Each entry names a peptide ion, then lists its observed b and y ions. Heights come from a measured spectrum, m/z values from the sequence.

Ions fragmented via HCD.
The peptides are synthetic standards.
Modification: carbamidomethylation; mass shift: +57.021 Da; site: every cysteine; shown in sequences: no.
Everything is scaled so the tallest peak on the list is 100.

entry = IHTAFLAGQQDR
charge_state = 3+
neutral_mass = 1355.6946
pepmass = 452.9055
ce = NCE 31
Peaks
175.1190, 24 = y1
251.1503, 19 = b2
273.6352, 3 = y4^2+
290.1459, 10 = y2
302.1459, 3 = y5^2+
337.6645, 2 = y6^2+
352.1979, 7 = b3
418.2045, 39 = y3
423.2350, 15 = b4
546.2631, 21 = y4
570.3035, 61 = b5
603.2845, 100 = y5
674.3217, 56 = y6
683.3875, 27 = b6
754.4246, 2 = b7
787.4057, 3 = y7

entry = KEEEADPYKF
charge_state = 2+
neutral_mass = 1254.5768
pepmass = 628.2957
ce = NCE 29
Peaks
166.0863, 5 = y1
258.1448, 4 = b2
294.1812, 44 = y2
387.1874, 4 = b3
400.1771, 2 = b7^2+
457.2445, 5 = y3
516.2300, 4 = b4
545.7562, 4 = b9^2+
554.2973, 76 = y4
587.2672, 9 = b5
669.3243, 4 = y5
702.2941, 100 = b6
740.3614, 4 = y6
799.3469, 6 = b7
869.4039, 4 = y7
962.4102, 74 = b8
998.4465, 13 = y8
1090.5051, 4 = b9
1127.4891, 15 = y9

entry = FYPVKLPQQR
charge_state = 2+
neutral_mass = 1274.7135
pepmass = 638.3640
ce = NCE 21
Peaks
311.1390, 6 = b2
408.1918, 1 = b3
483.2982, 100 = y8^2+
507.2602, 2 = b4
528.2889, 10 = y4
564.8298, 4 = y9^2+
641.3729, 10 = y5
748.4392, 6 = b6
769.4679, 6 = y6
868.5363, 2 = y7
965.5891, 12 = y8

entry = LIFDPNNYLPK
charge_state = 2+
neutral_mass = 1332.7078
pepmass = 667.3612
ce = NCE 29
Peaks
147.1128, 19 = y1
227.1754, 75 = b2
244.1656, 32 = y2
357.2496, 6 = y3
374.2438, 4 = b3
423.2294, 49 = y7^2+
480.7429, 3 = y8^2+
489.2708, 10 = b4
520.3130, 2 = y4
554.2771, 4 = y9^2+
610.8192, 3 = y10^2+
634.3559, 4 = y5
748.3988, 4 = y6
845.4516, 97 = y7
960.4785, 33 = y8
1090.5568, 6 = b9
1107.5470, 100 = y9
1220.6310, 3 = y10

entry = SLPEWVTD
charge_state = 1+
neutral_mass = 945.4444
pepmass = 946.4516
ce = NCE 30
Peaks
201.1234, 21 = b2
235.0925, 25 = y2
298.1761, 9 = b3
427.2187, 35 = b4
520.2402, 21 = y4
613.2980, 90 = b5
712.3665, 29 = b6
746.3356, 100 = y6

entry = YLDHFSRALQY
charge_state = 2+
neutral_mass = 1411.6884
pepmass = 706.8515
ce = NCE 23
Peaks
182.0812, 25 = y1
277.1547, 6 = b2
310.1397, 23 = y2
511.2643, 23 = y8^2+
529.2405, 9 = b4
552.2853, 13 = b9^2+
568.7778, 45 = y9^2+
616.3146, 100 = b10^2+
625.3198, 19 = y10^2+
676.3090, 15 = b5
737.3940, 14 = y6
884.4625, 28 = y7
1021.5214, 11 = y8
1103.5632, 27 = b9
1136.5483, 15 = y9

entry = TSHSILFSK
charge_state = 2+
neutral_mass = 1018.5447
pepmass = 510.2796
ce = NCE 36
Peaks
147.1128, 71 = y1
189.0870, 13 = b2
234.1448, 100 = y2
320.1767, 7 = b6^2+
326.1459, 27 = b3
381.2133, 61 = y3
413.1779, 40 = b4
416.2398, 67 = y7^2+
459.7558, 17 = y8^2+
494.2973, 28 = y4
526.2620, 26 = b5
607.3813, 16 = y5
639.3461, 27 = b6
694.4134, 64 = y6
786.4145, 5 = b7
831.4723, 17 = y7
918.5043, 2 = y8

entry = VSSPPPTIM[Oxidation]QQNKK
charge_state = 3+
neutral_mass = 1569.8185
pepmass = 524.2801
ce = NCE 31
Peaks
147.1128, 3 = y1
187.1077, 13 = b2
275.2078, 2 = y2
389.2507, 2 = y3
552.2975, 34 = y9^2+
600.8239, 100 = y10^2+
645.3679, 3 = y5
649.3503, 94 = y11^2+
692.8663, 23 = y12^2+
736.3823, 10 = y13^2+
792.4033, 4 = y6
905.4873, 2 = y7
1054.5238, 2 = b10
1103.5878, 12 = y9
1200.6405, 18 = y10

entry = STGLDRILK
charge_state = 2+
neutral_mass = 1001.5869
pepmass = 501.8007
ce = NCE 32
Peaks
147.1128, 28 = y1
189.0870, 26 = b2
246.1084, 5 = b3
260.1969, 9 = y2
315.6639, 2 = b6^2+
359.1925, 1 = b4
379.2502, 3 = y6^2+
407.7609, 20 = y7^2+
428.7480, 1 = b8^2+
458.2847, 32 = y8^2+
474.2195, 1 = b5
529.3820, 13 = y4
630.3206, 13 = b6
644.4090, 23 = y5
743.4046, 18 = b7
757.4930, 11 = y6
814.5145, 100 = y7
856.4887, 26 = b8
915.5622, 4 = y8

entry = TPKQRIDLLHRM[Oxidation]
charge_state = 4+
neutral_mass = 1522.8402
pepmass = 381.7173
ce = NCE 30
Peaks
166.0532, 7 = y1
199.1077, 12 = b2
230.1103, 31 = y3^2+
280.4960, 2 = b7^3+
286.6523, 10 = y4^2+
306.1848, 3 = b5^2+
318.1907, 2 = b8^3+
322.1544, 29 = y2
327.2027, 2 = b3
343.1943, 17 = y5^2+
357.2027, 18 = y8^3+
399.8889, 22 = y9^3+
400.7078, 5 = y6^2+
401.5717, 5 = b10^3+
420.2403, 69 = b7^2+
442.5872, 63 = y10^3+
453.6053, 100 = b11^3+
457.2498, 3 = y7^2+
459.2133, 93 = y3
474.9381, 89 = y11^3+
476.7823, 26 = b8^2+
533.3244, 5 = b9^2+
535.3004, 3 = y8^2+
572.2973, 16 = y4
599.3297, 57 = y9^2+
663.3771, 45 = y10^2+
685.3814, 8 = y5
800.4083, 2 = y6
839.4734, 3 = b7

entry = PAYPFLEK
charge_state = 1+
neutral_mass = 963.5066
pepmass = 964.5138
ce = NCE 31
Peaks
147.1128, 6 = y1
169.0972, 18 = b2
276.1554, 8 = y2
332.1605, 29 = b3
389.2395, 19 = y3
429.2133, 10 = b4
536.3079, 8 = y4
576.2817, 15 = b5
633.3607, 100 = y5
689.3657, 14 = b6
796.4240, 21 = y6
818.4083, 8 = b7
867.4611, 3 = y7